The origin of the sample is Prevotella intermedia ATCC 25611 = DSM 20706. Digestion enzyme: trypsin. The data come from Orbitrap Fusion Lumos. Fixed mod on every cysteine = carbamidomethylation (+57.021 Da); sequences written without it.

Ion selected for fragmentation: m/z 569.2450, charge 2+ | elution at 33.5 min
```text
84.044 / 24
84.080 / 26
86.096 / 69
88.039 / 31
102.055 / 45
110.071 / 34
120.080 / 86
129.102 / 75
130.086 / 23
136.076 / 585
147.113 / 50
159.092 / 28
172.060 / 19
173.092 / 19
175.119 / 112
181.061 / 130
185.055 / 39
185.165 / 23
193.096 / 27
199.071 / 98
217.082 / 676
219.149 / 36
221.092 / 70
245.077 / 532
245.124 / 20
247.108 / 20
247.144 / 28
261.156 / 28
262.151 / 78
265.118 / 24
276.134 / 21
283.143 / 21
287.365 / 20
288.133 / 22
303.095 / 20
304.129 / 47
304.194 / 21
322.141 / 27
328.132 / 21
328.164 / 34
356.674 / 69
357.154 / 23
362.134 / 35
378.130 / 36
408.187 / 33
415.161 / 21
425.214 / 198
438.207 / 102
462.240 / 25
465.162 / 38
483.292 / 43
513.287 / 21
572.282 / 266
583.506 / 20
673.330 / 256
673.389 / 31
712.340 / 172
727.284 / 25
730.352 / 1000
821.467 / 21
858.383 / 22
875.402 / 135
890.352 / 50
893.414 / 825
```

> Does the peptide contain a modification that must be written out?
No reportable modification.

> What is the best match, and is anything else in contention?
1) DEYGTFYSR	confident

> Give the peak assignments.
84.044 E-H2O immonium, 88.039 a1, 102.055 E immonium, 120.080 F immonium, 136.076 Y immonium, 175.119 y1, 193.096 internal YG-CO, 217.082 a2, 221.092 internal YG, 245.077 b2, 245.124 y2-NH3, 262.151 y2, 304.129 internal YGT-H2O, 322.141 internal YGT, 328.164 y5-H2O++, 356.674 y6-H2O++, 408.187 y3-NH3, 425.214 y3, 438.207 y7-H2O++, 465.162 b4, 572.282 y4, 673.330 y5, 712.340 y6-H2O, 730.352 y6, 875.402 y7-H2O, 893.414 y7

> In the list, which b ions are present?
b2 and b4.